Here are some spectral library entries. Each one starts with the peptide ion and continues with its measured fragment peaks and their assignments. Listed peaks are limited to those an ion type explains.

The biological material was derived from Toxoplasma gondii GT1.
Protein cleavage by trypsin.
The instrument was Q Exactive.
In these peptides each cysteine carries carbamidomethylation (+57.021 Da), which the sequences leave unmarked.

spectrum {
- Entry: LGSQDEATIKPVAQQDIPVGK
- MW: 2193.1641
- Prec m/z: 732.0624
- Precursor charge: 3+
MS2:
171.113 (I=24) [b2]
186.124 (I=8) [y2-H2O]
187.108 (I=7) [y2-NH3]
204.135 (I=36) [y2]
240.135 (I=11) [b3-H2O]
254.150 (I=9) [int. PVG]
258.144 (I=8) [b3]
268.166 (I=9) [int. PVA]
299.171 (I=32) [int. VAQ]
313.114 (I=10) [int. SQD-H2O]
316.114 (I=8) [int. DEA]
331.126 (I=10) [int. SQD]
368.191 (I=11) [b4-H2O]
400.256 (I=100) [y4]
483.219 (I=11) [b5-H2O]
501.232 (I=11) [b5]
513.340 (I=20) [y5]
576.325 (I=14) [y11^2]
628.372 (I=8) [y6]
640.378 (I=21) [y12^2]
747.439 (I=12) [y14^2]
756.420 (I=13) [y7]
782.959 (I=15) [y15^2]
784.350 (I=15) [b8-H2O]
847.467 (I=11) [y16^2]
884.480 (I=9) [y8]
904.987 (I=23) [y17^2]
955.523 (I=19) [y9]
1041.038 (I=10) [y20^2]
1041.546 (I=20) [y20^2+i]
1151.644 (I=76) [y11]
1279.730 (I=13) [y12]
}
Conf.: very high, 99%

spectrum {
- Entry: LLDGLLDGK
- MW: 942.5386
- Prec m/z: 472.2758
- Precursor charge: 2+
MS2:
84.081 (I=8) [imm K-NH3]
86.097 (I=100) [imm L/I]
129.102 (I=9) [y1-H2O]
130.086 (I=3) [y1-NH3]
143.118 (I=7) [int. GL-CO]
147.112 (I=6) [y1]
171.112 (I=2) [int. GL]
186.124 (I=1) [y2-H2O]
187.108 (I=1) [y2-NH3]
199.180 (I=37) [a2]
201.123 (I=8) [int. LD-CO]
204.134 (I=11) [y2]
227.175 (I=8) [b2]
229.117 (I=3) [int. LD]
284.197 (I=1) [int. GLL]
286.139 (I=8) [int. LDG]
319.160 (I=11) [y3]
342.202 (I=2) [b3]
371.230 (I=2) [a4]
399.222 (I=3) [b4]
414.234 (I=1) [y4-H2O]
432.247 (I=8) [y4]
545.325 (I=2) [y5]
717.376 (I=24) [y7]
830.458 (I=5) [y8]
}
Conf.: very high, 99%

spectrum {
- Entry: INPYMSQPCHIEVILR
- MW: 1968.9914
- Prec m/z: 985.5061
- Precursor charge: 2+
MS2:
136.076 (I=6) [imm Y]
175.119 (I=11) [y1]
198.088 (I=4) [int. SQ-H2O]
212.103 (I=3) [int. NP]
216.098 (I=3) [int. SQ]
226.118 (I=3) [int. QP]
228.134 (I=14) [b2]
233.129 (I=12) [int. PY-CO]
261.123 (I=23) [int. PY]
288.204 (I=6) [y2]
325.186 (I=5) [b3]
375.166 (I=6) [int. NPY]
392.163 (I=10) [int. PYM]
401.288 (I=5) [y3]
460.257 (I=6) [a4]
471.225 (I=4) [b4-NH3]
479.198 (I=5) [int. PYMS]
488.253 (I=5) [b4]
500.357 (I=6) [y4]
506.207 (I=4) [int. NPYM]
568.816 (I=4) [y9^2]
602.265 (I=4) [b5-NH3]
607.260 (I=7) [int. PYMSQ]
619.296 (I=4) [b5]
624.333 (I=7) [y10-NH3^2]
629.400 (I=9) [y5]
676.366 (I=6) [y11^2]
736.346 (I=3) [int. PCHIEV]
741.887 (I=7) [y12^2]
742.488 (I=6) [y6]
834.385 (I=3) [b7]
863.436 (I=4) [y14-NH3^2]
871.939 (I=32) [y14^2]
879.544 (I=6) [y7]
928.973 (I=4) [y15^2]
929.468 (I=5) [y15^2+i]
1039.571 (I=3) [y8]
1040.568 (I=3) [y8+i]
1136.626 (I=100) [y9]
1246.676 (I=3) [y10-H2O]
1247.638 (I=5) [y10-NH3]
1264.687 (I=11) [y10]
1334.671 (I=4) [y11-NH3]
1351.715 (I=34) [y11]
1482.758 (I=17) [y12]
1569.704 (I=3) [b13]
1645.818 (I=5) [y13]
1742.882 (I=8) [y14]
}
Conf.: very high, 99%

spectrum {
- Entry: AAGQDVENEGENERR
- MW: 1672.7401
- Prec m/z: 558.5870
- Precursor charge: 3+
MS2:
143.082 (I=23) [b2]
175.119 (I=17) [y1]
186.088 (I=16) [int. GQ]
502.234 (I=27) [y8^2]
566.750 (I=42) [y9^2]
616.292 (I=50) [y10^2]
673.801 (I=100) [y11^2]
737.840 (I=14) [y12^2]
766.341 (I=90) [y13^2]
801.858 (I=18) [y14^2]
}
Conf.: very high, 99%

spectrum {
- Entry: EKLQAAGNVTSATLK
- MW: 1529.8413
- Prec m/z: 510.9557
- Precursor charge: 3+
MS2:
129.103 (I=76) [y1-H2O]
130.087 (I=13) [y1-NH3]
147.113 (I=22) [y1]
200.103 (I=7) [int. AAG]
240.135 (I=21) [b2-H2O]
242.114 (I=8) [int. TSA-H2O]
258.146 (I=11) [b2]
260.125 (I=7) [int. TSA]
260.197 (I=14) [y2]
361.245 (I=10) [y3]
432.282 (I=11) [y4]
519.315 (I=57) [y5]
552.314 (I=13) [b5-H2O]
620.362 (I=100) [y6]
680.370 (I=7) [b7-H2O]
794.414 (I=13) [b8-H2O]
812.423 (I=23) [b8]
890.492 (I=13) [y9]
}
Conf.: very high, 99%